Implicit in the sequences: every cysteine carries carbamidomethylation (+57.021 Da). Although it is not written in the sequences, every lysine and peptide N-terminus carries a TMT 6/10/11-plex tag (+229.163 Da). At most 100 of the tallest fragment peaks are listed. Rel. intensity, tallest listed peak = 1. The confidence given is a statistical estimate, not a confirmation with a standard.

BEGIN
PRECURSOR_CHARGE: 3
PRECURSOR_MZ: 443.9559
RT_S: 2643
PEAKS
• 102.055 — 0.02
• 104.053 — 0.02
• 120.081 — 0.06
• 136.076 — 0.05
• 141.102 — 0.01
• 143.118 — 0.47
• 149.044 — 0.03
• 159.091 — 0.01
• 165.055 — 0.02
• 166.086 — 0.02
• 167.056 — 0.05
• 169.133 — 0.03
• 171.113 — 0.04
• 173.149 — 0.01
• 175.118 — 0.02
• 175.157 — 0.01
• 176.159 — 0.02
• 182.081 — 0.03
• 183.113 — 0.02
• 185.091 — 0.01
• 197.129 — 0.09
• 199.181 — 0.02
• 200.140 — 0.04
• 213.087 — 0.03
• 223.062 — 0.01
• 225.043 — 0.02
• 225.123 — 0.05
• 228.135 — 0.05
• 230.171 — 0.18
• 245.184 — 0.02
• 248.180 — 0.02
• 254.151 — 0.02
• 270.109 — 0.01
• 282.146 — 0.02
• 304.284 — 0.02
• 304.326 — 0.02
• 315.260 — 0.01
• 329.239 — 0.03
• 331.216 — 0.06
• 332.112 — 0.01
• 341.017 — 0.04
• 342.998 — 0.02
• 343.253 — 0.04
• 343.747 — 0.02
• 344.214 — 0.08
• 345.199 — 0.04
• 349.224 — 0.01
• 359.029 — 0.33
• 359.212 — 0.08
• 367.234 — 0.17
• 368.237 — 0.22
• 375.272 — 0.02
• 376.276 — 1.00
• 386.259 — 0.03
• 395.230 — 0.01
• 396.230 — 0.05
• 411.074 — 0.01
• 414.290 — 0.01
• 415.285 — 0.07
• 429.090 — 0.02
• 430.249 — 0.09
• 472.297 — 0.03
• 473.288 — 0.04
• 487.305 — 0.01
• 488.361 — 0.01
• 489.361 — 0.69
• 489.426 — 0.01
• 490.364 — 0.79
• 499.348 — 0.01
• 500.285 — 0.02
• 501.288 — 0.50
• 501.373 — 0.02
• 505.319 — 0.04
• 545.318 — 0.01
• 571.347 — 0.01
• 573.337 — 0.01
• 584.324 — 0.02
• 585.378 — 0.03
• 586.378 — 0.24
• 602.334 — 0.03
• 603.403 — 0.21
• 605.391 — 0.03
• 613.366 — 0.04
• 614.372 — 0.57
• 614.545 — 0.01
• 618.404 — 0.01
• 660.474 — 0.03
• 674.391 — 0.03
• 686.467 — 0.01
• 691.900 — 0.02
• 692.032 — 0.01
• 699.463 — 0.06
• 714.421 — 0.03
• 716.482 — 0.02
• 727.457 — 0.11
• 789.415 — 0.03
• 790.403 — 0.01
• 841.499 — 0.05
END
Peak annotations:
ion	m/z
imm. E	102.055
LN-CO internal	200.140
LN internal	228.135
intact tag	230.171
y2++	245.184
a1	331.216
b1	359.212
y1	376.276
y5++	415.285
b2	430.249
a3	473.288
y2	489.361
b3	501.288
y3-NH3	586.378
y3	603.403
b4	614.372
y4-NH3	699.463
y4	716.482
b5	727.457
b6	841.499
Peptide call: EAALLNLK
Confidence: confident
Lower-ranked matches: none
Calculated mass: 1328.8433 Da
Precursor error: +1.9 ppm
Bond coverage: 7 of 7
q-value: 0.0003
From protein: Large ribosomal subunit protein mL44 (Mrpl44, A6JW80)
Position in protein: 113-120

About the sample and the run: Taxon: Rattus norvegicus. Conditions of this sample: material: adenohypophysis; multiplexed conditions: negative control and GnRH (gonadorelin) treated. Protease used: trypsin. Data were collected with HCD fragmentation on Q Exactive HF.